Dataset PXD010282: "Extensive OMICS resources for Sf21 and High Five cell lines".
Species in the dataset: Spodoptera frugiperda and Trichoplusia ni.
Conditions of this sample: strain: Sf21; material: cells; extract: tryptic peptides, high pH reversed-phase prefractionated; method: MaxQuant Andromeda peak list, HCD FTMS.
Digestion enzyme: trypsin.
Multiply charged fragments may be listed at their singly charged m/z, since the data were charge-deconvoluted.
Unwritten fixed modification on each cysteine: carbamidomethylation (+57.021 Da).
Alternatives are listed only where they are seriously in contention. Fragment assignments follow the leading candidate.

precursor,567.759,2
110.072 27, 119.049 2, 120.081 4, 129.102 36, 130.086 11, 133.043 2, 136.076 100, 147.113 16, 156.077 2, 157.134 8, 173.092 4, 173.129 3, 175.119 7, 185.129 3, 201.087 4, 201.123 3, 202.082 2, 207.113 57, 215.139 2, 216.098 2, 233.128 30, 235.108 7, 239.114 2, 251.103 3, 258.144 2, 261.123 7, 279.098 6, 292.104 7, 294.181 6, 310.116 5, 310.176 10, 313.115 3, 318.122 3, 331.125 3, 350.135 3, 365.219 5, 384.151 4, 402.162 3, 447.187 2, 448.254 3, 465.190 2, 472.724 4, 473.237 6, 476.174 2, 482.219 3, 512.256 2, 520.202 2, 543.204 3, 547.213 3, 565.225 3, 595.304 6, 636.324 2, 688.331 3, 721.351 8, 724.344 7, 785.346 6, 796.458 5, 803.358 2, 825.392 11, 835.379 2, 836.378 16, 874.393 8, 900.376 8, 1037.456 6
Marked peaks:
mz,ion
136.08,imm Y
129.10,y1-H2O
233.13,a2
147.11,y1
130.09,y1-NH3
310.18,y2
874.39,y7
261.12,b2
473.24,y3
785.35,y6-H2O
1037.46,y8
402.16,ADNT internal
688.33,y5
313.12,DNT-H2O internal
331.13,DNT internal
350.14,YAD internal
447.19,b4
803.36,y6
Suggested sequence: PYADNTYYK
How sure: firm
Molecular formula: C53H71N11O17 | Calculated monoisotopic mass: 1133.5029 Da | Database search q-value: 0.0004